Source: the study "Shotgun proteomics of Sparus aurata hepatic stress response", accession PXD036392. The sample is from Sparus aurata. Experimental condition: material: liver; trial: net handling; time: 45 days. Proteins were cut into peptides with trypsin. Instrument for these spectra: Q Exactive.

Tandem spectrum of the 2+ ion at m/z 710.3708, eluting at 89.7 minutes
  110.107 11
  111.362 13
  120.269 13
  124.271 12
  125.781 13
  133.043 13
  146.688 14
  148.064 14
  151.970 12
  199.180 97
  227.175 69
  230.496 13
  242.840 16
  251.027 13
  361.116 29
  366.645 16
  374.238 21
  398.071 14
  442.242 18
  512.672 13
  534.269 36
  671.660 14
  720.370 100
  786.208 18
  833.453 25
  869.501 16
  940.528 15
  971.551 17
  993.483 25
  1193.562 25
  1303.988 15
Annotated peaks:
720.37	y7
199.18	a2
227.18	b2
534.27	y5
361.12	int(AEC[Carbamidomethyl])
993.48	y9
833.45	y8
1193.56	y11
374.24	y4
133.04	Imm-C(cam)
Proposed peptide: LLAEC[Carbamidomethyl]ISVC[Carbamidomethyl]VGAK 0.99
PTMs: carbamidomethylation on C5 and carbamidomethylation on C9
Formula: C60H106N16O19S2
Theoretical neutral mass: 1418.7262 Da
Precursor mass error: +0.6 ppm
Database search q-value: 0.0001